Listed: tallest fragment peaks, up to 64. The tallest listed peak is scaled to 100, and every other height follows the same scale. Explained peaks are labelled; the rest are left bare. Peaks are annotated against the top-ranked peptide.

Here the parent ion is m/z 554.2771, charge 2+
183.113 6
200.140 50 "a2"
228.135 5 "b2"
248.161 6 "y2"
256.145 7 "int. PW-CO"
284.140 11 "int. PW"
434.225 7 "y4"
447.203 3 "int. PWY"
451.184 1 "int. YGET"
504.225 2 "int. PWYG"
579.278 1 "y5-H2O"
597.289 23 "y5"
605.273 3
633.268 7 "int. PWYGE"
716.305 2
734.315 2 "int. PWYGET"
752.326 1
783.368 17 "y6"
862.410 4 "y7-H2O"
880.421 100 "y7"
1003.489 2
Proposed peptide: NIPWYGETK (high)
Formula: C52H74N12O15; Protein match: Urea amidolyase (DUR1,2, P32528); Location: 270-278; Species: Saccharomyces cerevisiae; Stretches of unproven order: N1-I2, G6-E7, T8-K9

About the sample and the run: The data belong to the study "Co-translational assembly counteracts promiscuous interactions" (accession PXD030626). organism=Saccharomyces cerevisiae. The study asks whether structural motifs in yeast nucleoporins drive co-translational assembly of nuclear pore subcomplexes. Quantitative mass spectrometry of StrepII-tagged Nsp1 pull-downs compared complex composition between Nup57 wild-type and Nup57 mutant strains (alpha-beta domain deletion and CCS1 chimeras with Nup82). Digestion: trypsin. The instrument used was Orbitrap Fusion Lumos. Fragments with a clear isotope pattern were recalculated as singly charged ions.